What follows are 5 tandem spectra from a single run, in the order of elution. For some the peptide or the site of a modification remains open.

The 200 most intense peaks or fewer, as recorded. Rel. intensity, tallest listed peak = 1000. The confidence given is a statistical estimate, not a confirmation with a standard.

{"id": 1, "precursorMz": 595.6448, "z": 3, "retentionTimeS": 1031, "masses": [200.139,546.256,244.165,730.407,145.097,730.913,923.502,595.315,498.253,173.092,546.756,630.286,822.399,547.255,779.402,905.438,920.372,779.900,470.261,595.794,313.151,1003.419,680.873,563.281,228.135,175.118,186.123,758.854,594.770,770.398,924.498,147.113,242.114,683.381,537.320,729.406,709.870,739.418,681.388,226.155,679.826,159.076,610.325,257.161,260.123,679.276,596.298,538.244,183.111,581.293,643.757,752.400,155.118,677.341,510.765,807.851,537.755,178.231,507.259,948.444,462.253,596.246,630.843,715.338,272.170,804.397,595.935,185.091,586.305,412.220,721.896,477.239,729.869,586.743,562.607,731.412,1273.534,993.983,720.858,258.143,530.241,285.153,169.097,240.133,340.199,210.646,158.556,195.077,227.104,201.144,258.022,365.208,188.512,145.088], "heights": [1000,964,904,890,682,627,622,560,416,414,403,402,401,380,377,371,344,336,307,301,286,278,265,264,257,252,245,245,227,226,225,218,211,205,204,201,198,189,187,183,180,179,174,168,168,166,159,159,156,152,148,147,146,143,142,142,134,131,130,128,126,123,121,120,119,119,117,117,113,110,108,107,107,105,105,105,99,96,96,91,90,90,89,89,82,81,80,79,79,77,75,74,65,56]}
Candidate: NIVT[+79.9663]PRTPPPSQGKGR, uncertain, 50% or NIVTPRT[+79.9663]PPPSQGKGR, uncertain, 40%
Ion assignments (best match):
175.118: y1
200.139: a2
201.144: a2 isotope
228.135: b2
313.151: PSQ internal
365.208: y7++
462.253: y9++
507.259: PPPSQ internal
630.843: y12-NH3++
680.873: y13-H3PO4++
720.858: y13-H2O++
729.406: y7
729.869: y13++
730.407: y14-H3PO4++
730.913: y14-H3PO4++ isotope
731.412: y14-H3PO4++ 2nd isotope
770.398: y14-H2O++
779.402: y14++
779.900: y14++ isotope
923.502: y9
924.498: y9 isotope

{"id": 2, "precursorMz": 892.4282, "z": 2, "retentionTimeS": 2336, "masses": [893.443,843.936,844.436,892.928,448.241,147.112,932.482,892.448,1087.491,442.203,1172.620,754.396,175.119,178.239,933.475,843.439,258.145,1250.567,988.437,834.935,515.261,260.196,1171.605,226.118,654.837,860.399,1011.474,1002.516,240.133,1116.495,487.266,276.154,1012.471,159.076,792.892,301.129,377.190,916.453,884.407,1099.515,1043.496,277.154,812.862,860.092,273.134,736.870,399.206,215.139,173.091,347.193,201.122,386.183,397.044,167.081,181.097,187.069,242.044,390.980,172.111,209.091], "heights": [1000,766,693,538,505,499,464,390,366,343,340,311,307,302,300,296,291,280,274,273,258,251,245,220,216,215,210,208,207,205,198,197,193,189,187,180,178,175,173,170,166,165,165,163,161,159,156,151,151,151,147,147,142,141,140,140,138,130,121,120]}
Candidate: LTYHGLS[+79.9663]PC[+57.0215]KVTAEK, secure, 99%
Ion assignments:
147.112: y1
215.139: b2
258.145: y2-H2O
276.154: y2
347.193: y3
386.183: PC[+57.0215]K internal
448.241: y4
487.266: a4
515.261: b4
654.837: y12-H3PO4++
754.396: b7-H3PO4
843.439: precursor-H3PO4++
932.482: y8
1011.474: b9-H3PO4
1012.471: b9-H3PO4 isotope
1171.605: y11-H3PO4

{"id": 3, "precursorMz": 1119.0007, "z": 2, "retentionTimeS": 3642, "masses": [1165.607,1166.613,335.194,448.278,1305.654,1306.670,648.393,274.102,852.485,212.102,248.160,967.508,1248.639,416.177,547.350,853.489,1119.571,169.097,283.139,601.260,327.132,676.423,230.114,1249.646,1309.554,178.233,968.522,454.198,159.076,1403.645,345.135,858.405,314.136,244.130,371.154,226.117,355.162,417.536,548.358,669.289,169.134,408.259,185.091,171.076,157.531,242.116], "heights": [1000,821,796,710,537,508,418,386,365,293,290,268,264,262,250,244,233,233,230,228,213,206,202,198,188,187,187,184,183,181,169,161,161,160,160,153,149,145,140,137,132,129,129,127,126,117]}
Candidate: AASADSTTEGT[+79.9663]PTDGFTVLSTK, secure, 99%
Ion assignments:
159.076: AS internal
212.102: b3-H2O
230.114: b3
248.160: y2
274.102: SAD internal
283.139: b4-H2O
314.136: PTD internal
335.194: y3
371.154: PTDG internal
416.177: b5
448.278: y4
547.350: y5
548.358: y5 isotope
648.393: y6
852.485: y8
853.489: y8 isotope
967.508: y9
1165.607: y11
1166.613: y11 isotope
1248.639: y12-H3PO4
1249.646: y12-H3PO4 isotope
1305.654: y13-H3PO4
1403.645: y13

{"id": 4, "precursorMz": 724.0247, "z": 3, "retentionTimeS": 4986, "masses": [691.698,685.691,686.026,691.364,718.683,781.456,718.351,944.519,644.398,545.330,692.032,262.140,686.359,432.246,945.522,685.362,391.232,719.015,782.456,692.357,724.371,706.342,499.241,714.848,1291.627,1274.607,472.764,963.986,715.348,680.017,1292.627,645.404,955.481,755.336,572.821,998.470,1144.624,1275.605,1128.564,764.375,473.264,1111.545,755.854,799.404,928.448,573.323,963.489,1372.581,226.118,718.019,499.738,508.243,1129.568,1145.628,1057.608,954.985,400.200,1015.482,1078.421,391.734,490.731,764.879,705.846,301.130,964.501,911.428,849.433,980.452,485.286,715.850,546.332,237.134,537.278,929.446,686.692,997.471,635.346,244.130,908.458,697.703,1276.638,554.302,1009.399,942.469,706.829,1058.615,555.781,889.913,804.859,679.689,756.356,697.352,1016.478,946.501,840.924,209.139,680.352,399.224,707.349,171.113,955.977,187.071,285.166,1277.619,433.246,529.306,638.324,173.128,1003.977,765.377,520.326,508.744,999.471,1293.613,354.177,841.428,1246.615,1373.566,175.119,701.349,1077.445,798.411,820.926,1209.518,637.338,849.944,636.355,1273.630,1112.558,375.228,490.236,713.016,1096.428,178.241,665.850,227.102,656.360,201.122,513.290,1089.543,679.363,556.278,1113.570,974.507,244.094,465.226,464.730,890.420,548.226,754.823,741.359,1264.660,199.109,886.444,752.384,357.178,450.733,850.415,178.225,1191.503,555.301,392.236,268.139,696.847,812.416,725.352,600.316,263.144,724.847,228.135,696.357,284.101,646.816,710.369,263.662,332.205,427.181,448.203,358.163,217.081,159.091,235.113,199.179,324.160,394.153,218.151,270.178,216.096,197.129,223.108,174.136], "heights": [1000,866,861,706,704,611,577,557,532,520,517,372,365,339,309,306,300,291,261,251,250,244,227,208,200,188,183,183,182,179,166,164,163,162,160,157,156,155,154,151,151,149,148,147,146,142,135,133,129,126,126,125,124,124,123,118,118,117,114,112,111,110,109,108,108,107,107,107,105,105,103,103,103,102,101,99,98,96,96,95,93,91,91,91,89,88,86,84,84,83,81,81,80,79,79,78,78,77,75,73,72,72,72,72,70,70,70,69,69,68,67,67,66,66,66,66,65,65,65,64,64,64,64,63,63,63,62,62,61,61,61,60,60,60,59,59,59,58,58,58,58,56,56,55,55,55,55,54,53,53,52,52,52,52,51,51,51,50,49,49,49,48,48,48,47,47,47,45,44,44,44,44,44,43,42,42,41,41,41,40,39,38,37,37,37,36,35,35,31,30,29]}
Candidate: QRSLS[+79.9663]TSGESLYHVLGLDK, favoured, 65% or QRSLST[+79.9663]SGESLYHVLGLDK, outside chance, 15% or QRSLSTS[+79.9663]GESLYHVLGLDK, outside chance, 10% or QRS[+79.9663]LSTSGESLYHVLGLDK, outside chance, 10%
Ion assignments (best match):
171.113: LG internal
173.128: SL-CO internal
187.071: GE internal
201.122: SL internal
209.139: HV-CO internal
217.081: ES internal
237.134: HV internal
244.130: y2-H2O
262.140: y2
263.144: y2 isotope
268.139: b2-NH3
285.166: b2
301.130: YH internal
375.228: y3
391.232: y7++
391.734: y7++ isotope
392.236: y7++ 2nd isotope
399.224: LGLD internal
400.200: YHV internal
432.246: y4
433.246: y4 isotope
464.730: b9-H3PO4++
472.764: y8++
473.264: y8++ isotope
485.286: b4
508.243: b10-H3PO4++
508.744: b10-H3PO4++ isotope
529.306: y9++
545.330: y5
546.332: y5 isotope
548.226: b10-H2O++
554.302: b5-H3PO4
555.301: b5-H3PO4 isotope
572.821: y10++
573.323: y10++ isotope
637.338: y11++
644.398: y6
645.404: y6 isotope
665.850: y12++
691.364: precursor-H3PO4+++
691.698: precursor-H3PO4+++ isotope
692.032: precursor-H3PO4+++ 2nd isotope
714.848: b13-H3PO4++
715.348: b13-H3PO4++ isotope
715.850: b13-H3PO4++ 2nd isotope
718.019: precursor-H2O+++
718.351: precursor-NH3+++
718.683: precursor-NH3+++ isotope
719.015: precursor-NH3+++ 2nd isotope
764.375: b14-H3PO4++
764.879: b14-H3PO4++ isotope
765.377: b14-H3PO4++ 2nd isotope
781.456: y7
782.456: y7 isotope
799.404: b8-H3PO4
804.859: b14-NH3++
820.926: b15-H3PO4++
849.433: b16-H3PO4++
889.913: b16-NH3++
890.420: b16-NH3++ isotope
928.448: b9-H3PO4
929.446: b9-H3PO4 isotope
944.519: y8
945.522: y8 isotope
963.489: b18-H3PO4++
963.986: b18-H3PO4++ isotope
1009.399: b9-NH3
1015.482: b10-H3PO4
1016.478: b10-H3PO4 isotope
1057.608: y9
1058.615: y9 isotope
1096.428: b10-NH3
1128.564: b11-H3PO4
1129.568: b11-H3PO4 isotope
1209.518: b11-NH3
1291.627: b12-H3PO4
1292.627: b12-H3PO4 isotope
1372.581: b12-NH3

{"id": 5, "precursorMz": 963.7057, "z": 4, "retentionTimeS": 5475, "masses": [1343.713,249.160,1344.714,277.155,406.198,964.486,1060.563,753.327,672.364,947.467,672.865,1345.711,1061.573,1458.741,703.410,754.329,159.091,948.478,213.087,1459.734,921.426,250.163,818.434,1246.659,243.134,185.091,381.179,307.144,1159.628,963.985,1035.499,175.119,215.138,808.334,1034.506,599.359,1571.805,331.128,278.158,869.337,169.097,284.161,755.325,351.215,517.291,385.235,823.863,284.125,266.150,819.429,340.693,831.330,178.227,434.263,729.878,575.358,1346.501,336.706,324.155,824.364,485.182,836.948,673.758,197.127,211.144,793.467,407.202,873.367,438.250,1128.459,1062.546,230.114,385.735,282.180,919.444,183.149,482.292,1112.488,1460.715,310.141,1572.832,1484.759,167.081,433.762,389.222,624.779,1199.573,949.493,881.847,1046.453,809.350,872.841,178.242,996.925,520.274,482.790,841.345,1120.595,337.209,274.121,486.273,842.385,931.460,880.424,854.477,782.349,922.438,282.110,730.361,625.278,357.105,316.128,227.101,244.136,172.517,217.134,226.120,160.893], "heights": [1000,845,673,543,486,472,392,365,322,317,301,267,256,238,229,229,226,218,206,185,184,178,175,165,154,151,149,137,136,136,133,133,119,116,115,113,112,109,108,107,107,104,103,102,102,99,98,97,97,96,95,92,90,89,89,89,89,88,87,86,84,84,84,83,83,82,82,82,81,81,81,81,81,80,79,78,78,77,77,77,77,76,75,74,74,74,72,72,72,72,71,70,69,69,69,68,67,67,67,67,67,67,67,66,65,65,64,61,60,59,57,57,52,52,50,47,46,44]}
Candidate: YLELPPRPS[+79.9663]PESSESDWETLDPSVLEDASLKER, favoured, 65% or YLELPPRPSPESS[+79.9663]ESDWETLDPSVLEDASLKER, outside chance, 10% or YLELPPRPSPES[+79.9663]SESDWETLDPSVLEDASLKER, outside chance, 10% or YLELPPRPSPESSES[+79.9663]DWETLDPSVLEDASLKER, outside chance, 10%
Ion assignments (best match):
159.091: W immonium
167.081: PS-H2O internal
175.119: y1
183.149: LP-CO internal
185.091: PS internal
197.127: TL-H2O internal
211.144: LP internal
213.087: DP internal
215.138: TL internal
227.101: PE internal
243.134: LE internal
244.136: LE internal isotope
249.160: a2
250.163: a2 isotope
266.150: PSV-H2O internal
277.155: b2
278.158: b2 isotope
284.161: PSV internal
316.128: WE internal
351.215: PPR internal
406.198: b3
407.202: b3 isotope
672.364: y12++
672.865: y12++ isotope
703.410: y6
729.878: y13++
818.434: y7
836.948: y15++
947.467: y8
948.478: y8 isotope
1060.563: y9
1061.573: y9 isotope
1159.628: y10
1246.659: y11
1343.713: y12
1344.714: y12 isotope
1345.711: y12 2nd isotope
1458.741: y13
1459.734: y13 isotope
1571.805: y14

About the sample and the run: Sample origin: Mus musculus. The sample: strain: C57; material: sensorimotor cortex homogenate; treatment: alpha-synuclein preformed fibrils; time: 3 months post-injection; extract: phosphopeptide enrichment (PolyMAC). The digesting enzyme was trypsin. Fragment spectra were generated by HCD and measured on Orbitrap Fusion Lumos.